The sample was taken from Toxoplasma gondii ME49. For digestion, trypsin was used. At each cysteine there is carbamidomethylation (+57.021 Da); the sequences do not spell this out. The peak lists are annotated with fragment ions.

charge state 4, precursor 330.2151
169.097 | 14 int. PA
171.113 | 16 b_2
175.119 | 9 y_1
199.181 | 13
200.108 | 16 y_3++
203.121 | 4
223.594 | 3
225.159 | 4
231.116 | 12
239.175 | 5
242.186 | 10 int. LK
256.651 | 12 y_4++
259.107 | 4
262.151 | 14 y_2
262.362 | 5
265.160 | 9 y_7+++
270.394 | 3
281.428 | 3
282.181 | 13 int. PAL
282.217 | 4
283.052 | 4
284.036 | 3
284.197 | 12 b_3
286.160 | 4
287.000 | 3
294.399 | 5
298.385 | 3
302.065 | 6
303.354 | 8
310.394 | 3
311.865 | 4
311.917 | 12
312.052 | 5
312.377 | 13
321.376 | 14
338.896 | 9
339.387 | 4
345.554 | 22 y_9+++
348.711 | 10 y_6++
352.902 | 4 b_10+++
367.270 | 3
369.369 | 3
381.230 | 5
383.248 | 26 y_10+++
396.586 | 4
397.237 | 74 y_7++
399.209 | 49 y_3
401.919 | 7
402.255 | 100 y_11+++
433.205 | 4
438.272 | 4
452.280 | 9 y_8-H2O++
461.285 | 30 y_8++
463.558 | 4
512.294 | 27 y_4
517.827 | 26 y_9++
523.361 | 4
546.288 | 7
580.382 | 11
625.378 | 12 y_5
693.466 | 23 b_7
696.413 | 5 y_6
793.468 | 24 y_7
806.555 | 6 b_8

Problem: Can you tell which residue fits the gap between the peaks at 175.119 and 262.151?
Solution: The difference is 87.032, which corresponds to serine (S), residue mass 87.032.

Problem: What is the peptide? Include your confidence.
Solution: LGLLKPALIHSR (prob. 99%)

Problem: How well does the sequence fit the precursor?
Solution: Calculated m/z 330.2146 implies an error of +1.6 ppm.

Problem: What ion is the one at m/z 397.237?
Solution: For m/z 397.237, the assignment is y_7++: the last 7 residues (PALIHSR), charge 2+.

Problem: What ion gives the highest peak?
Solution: Peak m/z 402.255 -> y_11+++: the last 11 residues (GLLKPALIHSR), charge 3+.

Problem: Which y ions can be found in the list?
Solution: y1, y2, y3, y4, y5, y6, y7, y8, y9, y10 and y11.